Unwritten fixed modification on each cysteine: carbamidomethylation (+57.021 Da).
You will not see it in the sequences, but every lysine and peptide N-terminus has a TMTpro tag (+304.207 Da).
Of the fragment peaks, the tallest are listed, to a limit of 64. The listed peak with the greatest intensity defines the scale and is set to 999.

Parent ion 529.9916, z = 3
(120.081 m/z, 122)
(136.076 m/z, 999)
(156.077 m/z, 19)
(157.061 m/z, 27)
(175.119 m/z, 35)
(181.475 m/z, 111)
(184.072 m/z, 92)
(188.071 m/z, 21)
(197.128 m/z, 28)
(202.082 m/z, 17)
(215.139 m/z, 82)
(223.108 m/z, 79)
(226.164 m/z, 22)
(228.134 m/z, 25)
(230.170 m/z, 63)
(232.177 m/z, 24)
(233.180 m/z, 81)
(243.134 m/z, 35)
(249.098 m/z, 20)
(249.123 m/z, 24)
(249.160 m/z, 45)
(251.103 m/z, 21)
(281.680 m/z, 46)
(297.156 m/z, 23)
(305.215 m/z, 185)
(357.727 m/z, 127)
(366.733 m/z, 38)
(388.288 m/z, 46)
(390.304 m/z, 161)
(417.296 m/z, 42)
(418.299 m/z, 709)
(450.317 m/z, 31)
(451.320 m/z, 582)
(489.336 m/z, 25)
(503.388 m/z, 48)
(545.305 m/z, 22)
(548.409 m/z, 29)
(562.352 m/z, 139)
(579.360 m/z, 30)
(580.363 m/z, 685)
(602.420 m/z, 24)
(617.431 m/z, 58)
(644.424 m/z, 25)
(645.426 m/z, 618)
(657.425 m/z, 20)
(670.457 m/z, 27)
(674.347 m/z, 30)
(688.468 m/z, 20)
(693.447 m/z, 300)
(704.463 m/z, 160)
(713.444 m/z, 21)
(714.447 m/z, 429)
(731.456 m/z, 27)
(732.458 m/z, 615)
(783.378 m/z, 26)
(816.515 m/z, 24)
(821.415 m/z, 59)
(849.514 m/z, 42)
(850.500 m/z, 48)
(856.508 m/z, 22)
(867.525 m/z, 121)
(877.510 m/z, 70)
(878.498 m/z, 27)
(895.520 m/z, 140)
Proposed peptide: LLNSYLEK (99%)
PTMs: only the fixed ones | Chemical formula: C61[13C]14H124N12[15N]4O20 | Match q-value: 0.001 | Residues the ladder does not order: L2-N3
Peak assignments: 136.076 immonium Y, 418.299 b1, 580.363 y2, 645.426 b3, 732.458 b4, 451.320 y1, 714.447 b4-H2O, 693.447 y3, 305.215 cleaved tag, 390.304 a1, 704.463 a4, 895.520 b5, 562.352 y2-H2O, 867.525 a5, 184.072 internal NS-H2O, 215.139 internal LE-CO, 223.108 internal SY-CO, 877.510 b5-H2O, 617.431 a3, 503.388 a2, 281.680 y2-H2O++, 243.134 internal LE, 878.498 b5-NH3, 228.134 internal LN, 856.508 y4, 226.164 y1++, 251.103 internal SY, 202.082 internal NS

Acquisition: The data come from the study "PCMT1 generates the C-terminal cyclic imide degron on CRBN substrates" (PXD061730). The study's record names Homo sapiens and Mus musculus. Recorded for this sample: run type: fraction series; material: hippocampus; tmt channels: wild type and Crbn knockout mice (4 each); fraction: 4. Digest: trypsin. Run on Orbitrap Eclipse, fragmented with HCD.